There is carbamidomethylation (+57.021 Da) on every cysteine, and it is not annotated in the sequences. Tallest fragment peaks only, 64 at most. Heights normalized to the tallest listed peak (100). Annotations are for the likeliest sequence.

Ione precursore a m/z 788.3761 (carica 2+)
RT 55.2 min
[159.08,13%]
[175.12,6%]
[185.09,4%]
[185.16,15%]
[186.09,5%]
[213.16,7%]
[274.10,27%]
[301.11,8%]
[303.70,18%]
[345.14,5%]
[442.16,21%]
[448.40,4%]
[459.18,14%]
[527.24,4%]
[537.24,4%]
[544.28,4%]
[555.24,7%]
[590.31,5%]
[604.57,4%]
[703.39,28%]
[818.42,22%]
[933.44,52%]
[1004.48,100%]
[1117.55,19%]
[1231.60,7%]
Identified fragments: 175.12: y1, 590.31: y5, 703.39: y6, 818.42: y7, 933.44: y8, 1004.48: y9, 1117.55: y10, 1231.60: y11, 159.08: b2, 274.10: b3, 345.14: b4, 459.18: b5, 442.16: b5-NH3, 555.24: b6-NH3, 186.09: internal AN, 301.11: internal DAN
Match: SADANIADDICGVVR (0.99)
Molecular formula: C63H106N20O25S
Mass error: +1.1 ppm
Intensity explained: 84%
From protein: Triosephosphate isomerase (tpiA, P72484)
Protein's organism: Streptococcus mutans
Measured neutral mass: 1574.738 Da
Order taken from the database: S1-A2, C11-V14

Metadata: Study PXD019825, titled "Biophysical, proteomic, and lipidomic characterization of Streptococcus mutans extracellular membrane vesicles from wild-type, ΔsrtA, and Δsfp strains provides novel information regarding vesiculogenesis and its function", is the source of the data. The specimen is from Streptococcus mutans serotype C. Recorded for this sample: material: cytoplasmic membrane; medium: Terleckyj defined medium; genotype: srtA deletion. Proteins were digested with trypsin. Recorded on Q Exactive HF.